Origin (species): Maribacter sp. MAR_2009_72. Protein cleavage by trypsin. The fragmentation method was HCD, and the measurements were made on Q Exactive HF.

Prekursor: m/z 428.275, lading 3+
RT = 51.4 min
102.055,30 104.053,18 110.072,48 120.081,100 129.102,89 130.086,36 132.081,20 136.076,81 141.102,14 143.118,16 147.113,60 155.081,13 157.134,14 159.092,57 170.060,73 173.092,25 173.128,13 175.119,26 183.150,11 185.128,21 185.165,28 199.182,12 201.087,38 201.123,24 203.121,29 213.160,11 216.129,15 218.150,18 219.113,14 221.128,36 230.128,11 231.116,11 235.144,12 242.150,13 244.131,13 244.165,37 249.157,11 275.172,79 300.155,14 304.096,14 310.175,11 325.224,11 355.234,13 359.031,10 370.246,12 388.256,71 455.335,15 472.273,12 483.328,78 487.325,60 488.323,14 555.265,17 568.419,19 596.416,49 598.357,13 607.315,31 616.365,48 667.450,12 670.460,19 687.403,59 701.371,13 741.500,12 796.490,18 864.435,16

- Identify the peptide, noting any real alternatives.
  KILAGIAEVIGAK
Posterior probability: 99%
Competing matches: none

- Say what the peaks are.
    147.113 y1
  218.150 y2
  275.172 y3
  388.256 y4
  487.325 y5
  244.165 y5^2
  616.365 y6
  687.403 y7
  483.328 b5
  596.416 b6
  667.450 b7
  796.490 b8
  129.102 y1-H2O
  130.086 y1-NH3
  201.123 y2-NH3
  370.246 y4-H2O
  598.357 y6-H2O
  325.224 b7-H2O^2
  455.335 a5
  568.419 a6
  242.150 internal LAG
  300.155 internal AEV
  355.234 internal ILAG
  102.055 E immonium